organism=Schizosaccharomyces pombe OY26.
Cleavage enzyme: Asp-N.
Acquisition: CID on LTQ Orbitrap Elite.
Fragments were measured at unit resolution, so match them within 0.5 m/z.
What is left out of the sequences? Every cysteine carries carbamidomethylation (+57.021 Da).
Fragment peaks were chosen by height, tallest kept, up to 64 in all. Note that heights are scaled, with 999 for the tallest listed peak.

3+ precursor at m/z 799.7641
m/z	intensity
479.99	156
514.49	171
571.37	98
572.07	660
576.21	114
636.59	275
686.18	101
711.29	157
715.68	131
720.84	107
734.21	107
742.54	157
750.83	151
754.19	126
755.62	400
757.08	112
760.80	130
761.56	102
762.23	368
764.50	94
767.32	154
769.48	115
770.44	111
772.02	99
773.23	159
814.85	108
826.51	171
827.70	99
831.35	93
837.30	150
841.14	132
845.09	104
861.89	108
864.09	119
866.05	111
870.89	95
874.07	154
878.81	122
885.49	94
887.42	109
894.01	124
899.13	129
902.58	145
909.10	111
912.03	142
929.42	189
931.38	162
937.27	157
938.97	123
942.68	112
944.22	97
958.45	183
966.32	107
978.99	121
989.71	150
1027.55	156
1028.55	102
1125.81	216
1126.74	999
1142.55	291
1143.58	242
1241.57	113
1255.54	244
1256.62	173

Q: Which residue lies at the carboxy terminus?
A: Glutamine (Q).

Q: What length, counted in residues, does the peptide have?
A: Number of residues: 23.

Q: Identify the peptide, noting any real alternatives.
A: DALAAVTKSVAVEPSPATLRCIQ
Certainty: near certain
Other contenders: none close

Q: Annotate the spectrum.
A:
y10^2+: 572.07
y10: 1142.55
y10 isotope: 1143.58
y17^2+: 929.42
y8: 958.45
b11^2+: 514.49
b11: 1027.55
b20^2+: 989.71
y18^2+: 978.99
y4: 576.21
y15^2+: 814.85
b11 isotope: 1028.55

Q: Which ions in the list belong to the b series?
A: b11 and b20.